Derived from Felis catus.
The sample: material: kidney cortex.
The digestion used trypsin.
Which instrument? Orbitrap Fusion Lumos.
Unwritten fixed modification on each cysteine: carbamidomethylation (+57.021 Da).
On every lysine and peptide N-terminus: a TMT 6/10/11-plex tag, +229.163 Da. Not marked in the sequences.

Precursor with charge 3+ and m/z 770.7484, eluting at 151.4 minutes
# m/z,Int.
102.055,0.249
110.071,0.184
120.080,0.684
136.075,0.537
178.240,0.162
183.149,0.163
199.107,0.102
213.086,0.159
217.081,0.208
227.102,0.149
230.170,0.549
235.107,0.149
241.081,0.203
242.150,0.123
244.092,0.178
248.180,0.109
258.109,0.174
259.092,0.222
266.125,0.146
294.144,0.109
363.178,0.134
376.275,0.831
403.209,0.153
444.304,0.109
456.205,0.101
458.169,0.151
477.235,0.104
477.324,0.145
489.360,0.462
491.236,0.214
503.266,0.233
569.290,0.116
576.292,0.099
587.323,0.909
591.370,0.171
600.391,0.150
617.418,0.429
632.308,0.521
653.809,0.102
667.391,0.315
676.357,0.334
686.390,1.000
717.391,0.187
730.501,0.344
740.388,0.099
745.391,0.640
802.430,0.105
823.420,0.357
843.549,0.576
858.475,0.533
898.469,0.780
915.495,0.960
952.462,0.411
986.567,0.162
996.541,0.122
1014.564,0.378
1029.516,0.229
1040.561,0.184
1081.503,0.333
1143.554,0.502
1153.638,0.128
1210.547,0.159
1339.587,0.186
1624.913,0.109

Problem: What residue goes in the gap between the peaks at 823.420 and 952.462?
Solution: Here the gap is 129.042, a match for glutamate (E) with its residue mass of 129.043.

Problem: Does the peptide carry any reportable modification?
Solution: Nope.

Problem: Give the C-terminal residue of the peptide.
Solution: Lysine, written K.

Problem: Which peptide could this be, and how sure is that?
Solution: VDMTFEEEEQLLQLK - very strong, 99%

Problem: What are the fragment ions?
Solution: {"y1": 376.275, "immonium F": 120.080, "intact tag": 230.170, "y2": 489.360, "y3": 617.418, "b6": 952.462, "b5": 823.420, "y4": 730.501, "b4": 676.357, "b7": 1081.503, "immonium E": 102.055, "b9": 1339.587, "b8": 1210.547, "y3-NH3": 600.391}

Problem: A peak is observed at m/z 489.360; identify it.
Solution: m/z 489.360 is labelled y2, which refers to the last 2 residues (LK), charge 1+.

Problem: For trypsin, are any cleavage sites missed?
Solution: Missed cleavages: none.